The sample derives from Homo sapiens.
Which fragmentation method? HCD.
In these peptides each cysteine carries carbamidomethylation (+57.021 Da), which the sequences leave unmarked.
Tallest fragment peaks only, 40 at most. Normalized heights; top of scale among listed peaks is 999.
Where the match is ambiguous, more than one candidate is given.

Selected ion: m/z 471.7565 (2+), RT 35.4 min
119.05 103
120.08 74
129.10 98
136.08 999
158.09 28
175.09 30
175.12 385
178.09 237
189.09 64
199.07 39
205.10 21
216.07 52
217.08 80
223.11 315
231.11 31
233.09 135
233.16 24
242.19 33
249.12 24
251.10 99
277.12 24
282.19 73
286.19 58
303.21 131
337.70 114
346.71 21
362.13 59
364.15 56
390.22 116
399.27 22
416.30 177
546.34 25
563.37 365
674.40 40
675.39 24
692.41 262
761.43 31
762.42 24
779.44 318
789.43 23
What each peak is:
mz,ion
175.12,y1
303.21,y2
416.30,y3
563.37,y4
282.19,y4²⁺
692.41,y5
346.71,y5²⁺
779.44,y6
390.22,y6²⁺
251.10,b2
158.09,y1-NH3
286.19,y2-NH3
399.27,y3-NH3
546.34,y4-NH3
674.40,y5-H2O
337.70,y5-H2O²⁺
761.43,y6-H2O
233.09,b2-H2O
362.13,b3-H2O
223.11,a2
189.09,SE-CO internal
199.07,SE-H2O internal
217.08,SE internal
242.19,LK internal
249.12,EF-CO internal
277.12,EF internal
364.15,SEF internal
120.08,imm(F)
136.08,imm(Y)
Candidate: YSEFLKR (99%)
Neutral mass: 941.498 Da
Order not shown by the fragments: none